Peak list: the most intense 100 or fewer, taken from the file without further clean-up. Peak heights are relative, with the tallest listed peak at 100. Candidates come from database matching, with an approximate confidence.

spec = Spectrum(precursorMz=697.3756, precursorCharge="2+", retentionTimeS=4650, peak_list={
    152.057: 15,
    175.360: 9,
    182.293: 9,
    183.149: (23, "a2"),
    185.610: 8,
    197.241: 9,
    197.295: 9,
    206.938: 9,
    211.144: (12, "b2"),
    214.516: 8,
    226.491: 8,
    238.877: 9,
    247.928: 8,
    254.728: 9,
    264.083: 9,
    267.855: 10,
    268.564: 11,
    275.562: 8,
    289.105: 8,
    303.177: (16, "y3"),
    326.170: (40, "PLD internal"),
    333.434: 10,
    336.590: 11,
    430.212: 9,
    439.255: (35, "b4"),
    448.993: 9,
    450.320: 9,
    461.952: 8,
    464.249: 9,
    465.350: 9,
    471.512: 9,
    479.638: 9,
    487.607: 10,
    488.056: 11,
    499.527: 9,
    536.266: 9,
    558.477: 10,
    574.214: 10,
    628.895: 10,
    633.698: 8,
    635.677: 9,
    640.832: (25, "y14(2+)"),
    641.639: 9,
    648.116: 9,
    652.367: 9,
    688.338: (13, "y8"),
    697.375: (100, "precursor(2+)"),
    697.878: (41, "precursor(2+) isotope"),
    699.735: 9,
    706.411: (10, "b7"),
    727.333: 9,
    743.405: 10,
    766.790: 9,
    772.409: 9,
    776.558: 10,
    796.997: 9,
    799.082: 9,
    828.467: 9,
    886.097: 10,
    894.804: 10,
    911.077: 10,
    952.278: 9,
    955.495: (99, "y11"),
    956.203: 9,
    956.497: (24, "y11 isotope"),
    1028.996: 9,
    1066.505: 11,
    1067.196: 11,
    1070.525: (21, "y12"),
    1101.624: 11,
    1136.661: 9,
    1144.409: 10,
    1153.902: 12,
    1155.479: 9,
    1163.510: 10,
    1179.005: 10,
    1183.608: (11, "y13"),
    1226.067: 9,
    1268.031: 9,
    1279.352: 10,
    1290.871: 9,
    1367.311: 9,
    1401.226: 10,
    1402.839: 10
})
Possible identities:
1. LPLDPGLGAAADAGR (confidence 0.90)
Formula: C60H100N18O20
Theoretical neutral mass: 1392.7361 Da
Matched intensity: 42%
Cleavages seen: 6 of 14
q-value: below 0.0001
From protein: Cytosolic Fe-S cluster assembly factor NBP35 (NBP35, A0A2K3D1T4)
Order taken from the database: P5-L7, G8-D12, A13-R15

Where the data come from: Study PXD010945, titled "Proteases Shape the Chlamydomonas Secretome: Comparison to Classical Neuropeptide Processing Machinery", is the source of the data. Biological source: Chlamydomonas reinhardtii. Sample conditions: material: soluble secretome of mating gametes; extract: SDS-PAGE gel slice, tryptic digest. The protease used was trypsin. Instrument for these spectra: Orbitrap Fusion.